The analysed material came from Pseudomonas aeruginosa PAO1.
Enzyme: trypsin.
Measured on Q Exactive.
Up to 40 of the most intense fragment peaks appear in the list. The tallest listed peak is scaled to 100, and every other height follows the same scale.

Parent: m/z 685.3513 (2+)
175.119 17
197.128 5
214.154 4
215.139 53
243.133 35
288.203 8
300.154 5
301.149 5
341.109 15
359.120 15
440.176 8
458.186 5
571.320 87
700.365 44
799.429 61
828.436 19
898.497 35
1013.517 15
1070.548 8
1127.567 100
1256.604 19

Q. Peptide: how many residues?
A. 13 residues.

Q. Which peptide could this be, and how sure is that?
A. IEGGDVVEPLGER, probability 99%

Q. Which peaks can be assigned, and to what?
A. y1 (175.119) | a2 (215.139) | b2 (243.133) | b3 (300.154) | internal EGGD (359.120) | y5 (571.320) | y6 (700.365) | y7 (799.429) | y8 (898.497) | y9 (1013.517) | y10 (1070.548) | y11 (1127.567) | y12 (1256.604)

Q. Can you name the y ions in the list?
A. y1, y5, y6, y7, y8, y9, y10, y11 and y12.

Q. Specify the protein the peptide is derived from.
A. DNA-directed RNA polymerase subunit beta' (rpoC, Q9HWC9), residues 826 to 838.